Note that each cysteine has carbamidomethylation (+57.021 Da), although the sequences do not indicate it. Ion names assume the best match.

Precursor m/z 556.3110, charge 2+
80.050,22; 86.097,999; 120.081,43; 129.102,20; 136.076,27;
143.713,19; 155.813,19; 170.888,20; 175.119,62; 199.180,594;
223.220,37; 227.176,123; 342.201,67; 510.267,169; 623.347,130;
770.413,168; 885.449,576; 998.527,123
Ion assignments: y1 +R at 175.119, y4 +STF at 510.267, y5 +L at 623.347, y6 +F at 770.413, y7 +D at 885.449, y8 +L at 998.527, b2 +IL at 227.176, b3 +D at 342.201, a2 at 199.180, immonium L/I at 86.097, immonium F at 120.081
Suggested sequence: ILDFLSTFR
Conf.: 0.99
Other candidates: none found
Modified residues: none
Calculated monoisotopic mass: 1110.6073 Da
Precursor mass error: +0.1 ppm
Cleavages seen: 6 of 8
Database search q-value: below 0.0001
Source protein: ArsR family transcriptional regulator (NVIE_003080, A0A060HMS8)
Position in protein: 28-36
Precursor neutral mass: 1110.607 Da
Order not shown by the fragments: S6-F8

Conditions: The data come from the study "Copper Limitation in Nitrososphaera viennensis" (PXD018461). The sample was prepared from Nitrososphaera viennensis EN76. The sample: strain: EN76; material: cells; treatment: copper limitation (TETA chelator); time: 13 days; extract: TRIzol protein extract. enzyme=trypsin. What were the spectra measured on? Q Exactive Plus. Processing: isotope clusters collapsed and converted to charge 1; other peaks left as measured.